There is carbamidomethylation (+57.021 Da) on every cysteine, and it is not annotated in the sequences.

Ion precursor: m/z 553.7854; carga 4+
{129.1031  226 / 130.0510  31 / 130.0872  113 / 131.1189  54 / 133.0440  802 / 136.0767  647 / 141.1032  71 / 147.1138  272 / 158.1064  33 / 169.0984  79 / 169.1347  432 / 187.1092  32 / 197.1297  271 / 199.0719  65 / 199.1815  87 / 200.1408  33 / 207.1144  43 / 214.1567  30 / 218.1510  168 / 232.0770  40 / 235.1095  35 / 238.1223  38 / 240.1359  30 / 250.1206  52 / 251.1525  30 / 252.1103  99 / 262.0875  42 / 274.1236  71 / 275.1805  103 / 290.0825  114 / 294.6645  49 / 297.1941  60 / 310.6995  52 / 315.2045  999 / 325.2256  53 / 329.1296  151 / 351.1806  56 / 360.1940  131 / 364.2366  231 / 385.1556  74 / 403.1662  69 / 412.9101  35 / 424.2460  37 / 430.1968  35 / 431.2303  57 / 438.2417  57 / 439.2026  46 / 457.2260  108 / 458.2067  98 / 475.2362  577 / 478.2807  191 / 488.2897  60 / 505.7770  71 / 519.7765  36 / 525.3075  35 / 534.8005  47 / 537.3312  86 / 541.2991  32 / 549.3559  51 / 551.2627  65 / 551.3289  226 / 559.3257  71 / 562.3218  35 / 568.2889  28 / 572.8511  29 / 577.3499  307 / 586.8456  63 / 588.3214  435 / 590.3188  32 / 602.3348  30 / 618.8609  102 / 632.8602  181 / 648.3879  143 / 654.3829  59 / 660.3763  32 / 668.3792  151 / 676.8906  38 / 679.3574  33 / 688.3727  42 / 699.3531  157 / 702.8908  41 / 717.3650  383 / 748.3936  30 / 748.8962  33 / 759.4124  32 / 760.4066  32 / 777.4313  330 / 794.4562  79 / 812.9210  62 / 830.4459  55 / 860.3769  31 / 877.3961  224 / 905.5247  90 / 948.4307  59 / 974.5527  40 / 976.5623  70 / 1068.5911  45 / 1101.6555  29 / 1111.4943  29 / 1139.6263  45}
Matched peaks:
315.2045,y3
133.0440,imm(C(cam))
136.0767,imm(Y)
475.2362,y4
588.3214,y5
169.1347,int. PV-CO
717.3650,y6
777.4313,b7
577.3499,b5
147.1138,y1
197.1297,int. PV
364.2366,b3
551.3289,b10^2+
129.1031,y1-H2O
877.3961,y7
478.2807,b4
632.8602,b11^2+
218.1510,y2
699.3531,y6-H2O
668.3792,b12^2+
329.1296,int. CPA
648.3879,b6
360.1940,int. PVY
290.0825,int. CE
130.0872,y1-NH3
457.2260,y4-H2O
252.1103,int. HN
458.2067,y4-NH3
905.5247,b8
199.1815,a2
169.0984,int. PA
385.1556,int. CEL-H2O
274.1236,int. LC
141.1032,int. PA-CO
403.1662,int. CEL
812.9210,b14^2+
488.2897,int. KPVY
297.1941,y3-H2O
948.4307,y8
431.2303,int. PVYA
351.1806,int. HNV
325.2256,int. KPV
549.3559,a5
294.6645,y5^2+
439.2026,y7^2+
207.1144,int. YA-CO
262.0875,int. CE-CO
232.0770,int. AC
238.1223,y4^2+
235.1095,int. YA
430.1968,y7-H2O^2+
748.8962,b13^2+ M+1
200.1408,y2-H2O
158.1064,y3^2+
759.4124,b7-H2O
760.4066,b7-NH3
860.3769,y7-NH3
748.3936,b13^2+
251.1525,int. IH
1111.4943,y9
1101.6555,b10
Candidates, best first:
1. LIHNVAEKPVYACELCPAK [firm, 99%]
Mods: only the fixed ones; Molecular formula: C98H158N26O28S2; Monoisotopic mass: 2211.1180 Da; Precursor error: -2.5 ppm; Bond coverage: 15 of 18; Protein: Transcriptional repressor CTCFL-like (LOC113503682, A0A7E5WLA4); Position in protein: 344-362; Protein's organism: Trichoplusia ni; Order not fixed by the main ion series: L1-H3, P9-V10

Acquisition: The biological material was derived from Trichoplusia ni. Conditions of this sample: strain: High Five cells; material: purified recombinant human UBR4/KCMF1/CALM1 complex with copurified insect proteins; extract: HisTrap affinity and size-exclusion purification. Protease for the digest: trypsin. MS instrument: Orbitrap Exploris 480 | fragmentation: HCD.